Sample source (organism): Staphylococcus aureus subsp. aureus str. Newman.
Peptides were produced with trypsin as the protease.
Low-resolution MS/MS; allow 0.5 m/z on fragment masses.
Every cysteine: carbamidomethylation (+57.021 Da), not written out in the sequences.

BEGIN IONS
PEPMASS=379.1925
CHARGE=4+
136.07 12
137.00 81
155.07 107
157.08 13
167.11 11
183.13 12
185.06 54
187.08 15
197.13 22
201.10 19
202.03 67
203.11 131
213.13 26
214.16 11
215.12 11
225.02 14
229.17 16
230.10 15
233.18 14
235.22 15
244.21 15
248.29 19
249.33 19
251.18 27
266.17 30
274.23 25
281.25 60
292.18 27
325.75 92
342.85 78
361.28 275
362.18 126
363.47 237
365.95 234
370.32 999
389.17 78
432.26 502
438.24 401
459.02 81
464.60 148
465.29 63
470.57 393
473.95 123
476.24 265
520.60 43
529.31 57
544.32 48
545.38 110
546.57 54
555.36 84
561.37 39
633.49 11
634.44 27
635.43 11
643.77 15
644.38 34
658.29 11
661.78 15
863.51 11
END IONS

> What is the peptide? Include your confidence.
SNEEHGLINDIHK(+8)
Estimated confidence: very strong, 99%

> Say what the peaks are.
438.24 y11+++ | 476.24 y12+++ | 203.11 y3++ | 155.07 y1+ | 555.36 b10++ | 137.00 y1-H2O+ | 459.02 y8++ | 202.03 b2+ | 185.06 b2-NH3+ | 292.18 y2+ | 634.44 y5+ | 274.23 y2-H2O+ | 635.43 y5+ M+1

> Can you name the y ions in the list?
y1, y2, y3, y5, y8, y11 and y12.

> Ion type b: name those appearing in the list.
b2 and b10.

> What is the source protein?
DNA topoisomerase 4 subunit A (parC, P0C1U9), residues 763 to 775 (other genes whose proteins hold it: 4).